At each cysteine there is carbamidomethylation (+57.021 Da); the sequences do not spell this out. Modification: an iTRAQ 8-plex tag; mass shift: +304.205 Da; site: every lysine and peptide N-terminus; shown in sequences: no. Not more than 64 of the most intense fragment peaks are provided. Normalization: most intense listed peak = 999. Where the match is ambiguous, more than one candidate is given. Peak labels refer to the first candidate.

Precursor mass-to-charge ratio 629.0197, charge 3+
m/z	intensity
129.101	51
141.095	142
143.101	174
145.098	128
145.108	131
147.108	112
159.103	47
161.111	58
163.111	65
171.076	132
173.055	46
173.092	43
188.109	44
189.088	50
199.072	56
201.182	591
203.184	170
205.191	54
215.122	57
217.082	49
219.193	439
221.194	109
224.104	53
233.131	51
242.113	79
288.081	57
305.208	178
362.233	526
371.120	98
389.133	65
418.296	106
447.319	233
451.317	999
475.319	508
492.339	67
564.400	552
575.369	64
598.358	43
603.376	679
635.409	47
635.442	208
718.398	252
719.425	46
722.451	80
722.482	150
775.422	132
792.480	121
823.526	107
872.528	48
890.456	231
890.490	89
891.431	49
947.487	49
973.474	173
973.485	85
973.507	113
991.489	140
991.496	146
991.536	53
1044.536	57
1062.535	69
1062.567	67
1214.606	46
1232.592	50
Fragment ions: 451.317 -> y1 +K, 564.400 -> y2 +I, 635.442 -> y3 +A, 722.482 -> y4 +S, 823.526 -> y5 +T, 362.233 -> b1 +G, 475.319 -> b2 +L, 603.376 -> b3 +Q, 718.398 -> b4 +N(+0.98), 775.422 -> b5 +G, 890.456 -> b6 +D, 991.496 -> b7 +T, 1062.535 -> b8 +A, 973.485 -> b7-18, 1044.536 -> b8-18, 1232.592 -> b10-18, 447.319 -> a2, 145.098 -> int TA-28, 171.076 -> int TS-18, 173.055 -> int N(+0.98)G, 173.092 -> int TA, 189.088 -> int TS, 199.072 -> int DT-18, 217.082 -> int DT, 288.081 -> int N(+0.98)GD, 389.133 -> int N(+0.98)GDT
Candidate sequences:
  GLQN(+0.98)GDTATSAIK [0.99]
PTMs: deamidation on N4; Mass error: -2.2 ppm; Explained intensity: 58%; Cleavages seen: 12 of 12; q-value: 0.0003

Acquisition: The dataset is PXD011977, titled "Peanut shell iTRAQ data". The sample under study is from Arachis hypogaea. Experimental condition: run type: fraction series; material: shell; extract: high-pH reversed-phase peptide fraction; itraq channels: mixed treatment conditions. Proteins were subjected to digestion with trypsin. Spectrometer: TripleTOF 5600.